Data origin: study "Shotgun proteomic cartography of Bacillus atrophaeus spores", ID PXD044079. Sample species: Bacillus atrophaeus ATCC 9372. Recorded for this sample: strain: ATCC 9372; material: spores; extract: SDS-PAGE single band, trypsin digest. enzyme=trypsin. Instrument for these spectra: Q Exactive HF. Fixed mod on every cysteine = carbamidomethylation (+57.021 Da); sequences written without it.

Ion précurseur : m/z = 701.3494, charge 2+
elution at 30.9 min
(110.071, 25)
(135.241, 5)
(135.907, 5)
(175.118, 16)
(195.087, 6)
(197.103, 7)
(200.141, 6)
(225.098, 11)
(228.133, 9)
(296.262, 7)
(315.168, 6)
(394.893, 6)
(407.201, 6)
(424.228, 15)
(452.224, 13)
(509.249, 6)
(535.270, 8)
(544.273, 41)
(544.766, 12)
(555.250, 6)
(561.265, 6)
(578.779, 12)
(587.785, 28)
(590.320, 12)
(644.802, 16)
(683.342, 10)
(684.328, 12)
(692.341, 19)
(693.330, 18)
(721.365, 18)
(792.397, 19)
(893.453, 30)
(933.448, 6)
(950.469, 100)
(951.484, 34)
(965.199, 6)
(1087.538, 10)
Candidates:
  LNSHGTAMSNTLR (99%)
Chemical formula: C56H96N20O20S; Theoretical neutral mass: 1400.6830 Da; Matched intensity: 77%; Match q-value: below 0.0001; Protein's organism: Bacillus atrophaeus; Measured neutral mass: 1400.684 Da; Stretches of unproven order: S9-L12
Labelled peaks: 175.118 -> y1 | 590.320 -> y5 | 721.365 -> y6 | 792.397 -> y7 | 893.453 -> y8 | 950.469 -> y9 | 1087.538 -> y10 | 544.273 -> y10^2 | 587.785 -> y11^2 | 644.802 -> y12^2 | 228.133 -> b2 | 315.168 -> b3 | 452.224 -> b4 | 509.249 -> b5 | 933.448 -> y9-17 | 535.270 -> y10-18^2 | 578.779 -> y11-18^2 | 200.141 -> a2 | 424.228 -> a4 | 692.341 -> p-18^2 | 195.087 -> HG internal | 197.103 -> SH-28 internal | 225.098 -> SH internal | 110.071 -> immonium H